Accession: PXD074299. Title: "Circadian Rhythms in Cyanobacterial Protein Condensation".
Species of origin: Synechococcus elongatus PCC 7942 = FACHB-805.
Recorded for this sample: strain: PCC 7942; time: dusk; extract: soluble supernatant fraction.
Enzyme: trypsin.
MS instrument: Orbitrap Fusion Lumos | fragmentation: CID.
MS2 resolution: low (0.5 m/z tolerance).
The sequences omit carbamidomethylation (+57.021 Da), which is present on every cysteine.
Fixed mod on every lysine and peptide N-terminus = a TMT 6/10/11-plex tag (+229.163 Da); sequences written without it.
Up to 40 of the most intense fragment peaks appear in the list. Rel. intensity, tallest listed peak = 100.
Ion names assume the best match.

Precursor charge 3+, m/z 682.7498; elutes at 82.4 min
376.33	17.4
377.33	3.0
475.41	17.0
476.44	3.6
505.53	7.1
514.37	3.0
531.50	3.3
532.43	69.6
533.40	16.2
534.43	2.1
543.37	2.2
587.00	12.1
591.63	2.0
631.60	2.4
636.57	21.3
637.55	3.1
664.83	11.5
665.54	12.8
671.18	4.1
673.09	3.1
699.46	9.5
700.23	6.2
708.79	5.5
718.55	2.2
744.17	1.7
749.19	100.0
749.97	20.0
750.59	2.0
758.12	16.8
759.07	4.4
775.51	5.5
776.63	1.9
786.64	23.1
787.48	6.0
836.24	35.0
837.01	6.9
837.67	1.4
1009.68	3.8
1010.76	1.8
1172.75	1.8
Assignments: {"376.33": "y1", "377.33": "y1 iso1", "475.41": "y2", "476.44": "y2 iso1", "505.53": "b7(2+)", "514.37": "y3-H2O", "532.43": "y3", "533.40": "y3 iso1", "543.37": "b3", "587.00": "b8(2+)", "636.57": "b9(2+)", "664.83": "b10(2+)", "699.46": "b11-H2O(2+)", "718.55": "y5", "749.19": "b12-H2O(2+)", "758.12": "b12(2+)", "775.51": "y6", "776.63": "y6 iso1", "786.64": "b13(2+)", "836.24": "b14(2+)", "1009.68": "b7", "1010.76": "b7 iso1", "1172.75": "b8"}
Suggested sequence: LSLPQQIYVGSVGVK 99%
Monoisotopic mass: 2045.2291 Da | Mass error: -0.7 ppm | Intensity explained: 82% | Bond coverage: 8 of 14 | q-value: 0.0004 | Protein match: inositol-phosphate phosphatase (Synpcc7942_0173, Q31RW4) | Residues: 191-205 | Species: Synechococcus elongatus | Neutral mass: 2045.228 Da | Residues whose order the peaks leave open: L1-L3, P4-I7, S11-V12